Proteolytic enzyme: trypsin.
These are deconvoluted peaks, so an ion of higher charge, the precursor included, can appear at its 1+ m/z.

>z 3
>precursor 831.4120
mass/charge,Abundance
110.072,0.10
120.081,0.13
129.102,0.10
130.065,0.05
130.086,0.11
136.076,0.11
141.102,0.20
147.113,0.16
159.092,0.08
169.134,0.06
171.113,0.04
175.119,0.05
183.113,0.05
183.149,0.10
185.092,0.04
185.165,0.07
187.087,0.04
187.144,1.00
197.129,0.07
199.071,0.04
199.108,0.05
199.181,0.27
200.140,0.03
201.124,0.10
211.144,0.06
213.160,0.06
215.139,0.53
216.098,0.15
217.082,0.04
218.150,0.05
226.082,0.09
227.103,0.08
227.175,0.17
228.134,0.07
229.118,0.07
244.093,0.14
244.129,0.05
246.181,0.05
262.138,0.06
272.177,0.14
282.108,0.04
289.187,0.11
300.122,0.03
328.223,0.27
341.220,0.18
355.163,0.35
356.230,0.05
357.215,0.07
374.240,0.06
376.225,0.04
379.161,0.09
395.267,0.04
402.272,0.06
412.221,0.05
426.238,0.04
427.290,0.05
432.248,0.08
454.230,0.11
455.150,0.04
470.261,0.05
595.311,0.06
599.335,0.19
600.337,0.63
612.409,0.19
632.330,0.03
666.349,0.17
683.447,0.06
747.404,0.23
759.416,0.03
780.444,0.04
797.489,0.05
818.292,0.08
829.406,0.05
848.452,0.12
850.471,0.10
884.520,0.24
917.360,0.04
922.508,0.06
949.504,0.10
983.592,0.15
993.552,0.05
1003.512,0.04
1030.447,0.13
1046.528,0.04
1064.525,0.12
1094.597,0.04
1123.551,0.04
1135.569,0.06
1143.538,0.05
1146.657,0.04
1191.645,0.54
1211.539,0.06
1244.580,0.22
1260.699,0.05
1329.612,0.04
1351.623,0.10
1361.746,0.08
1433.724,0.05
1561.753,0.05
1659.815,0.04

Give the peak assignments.
ion	m/z
immonium H	110.072
immonium F	120.081
y1-H2O	129.102
y1-NH3	130.086
immonium Y	136.076
y1	147.113
a2	187.144
b2-H2O	197.129
b2	215.139
y2	246.181
b3	328.223
int(PEQ)	355.163
y3-H2O	356.230
y3-NH3	357.215
y3	374.240
int(LVY)	376.225
b4	427.290
int(PEQV)	454.230
int(HDSD)	455.150
y5	600.337
y6	747.404
y7	848.452
y8	949.504
y9	1064.525
y10	1135.569
b11	1244.580

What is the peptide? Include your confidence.
TILVYAEHDSDLADTTFPEQVK
Chance of being right: 0.99

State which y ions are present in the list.
y1, y2, y3, y5, y6, y7, y8, y9 and y10.

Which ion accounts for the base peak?
m/z 187.144 = a2; the first 2 residues (TI), charge 1+, minus CO.

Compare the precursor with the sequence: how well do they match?
Compared with the calculated m/z (831.4112), the error amounts to +0.9 ppm.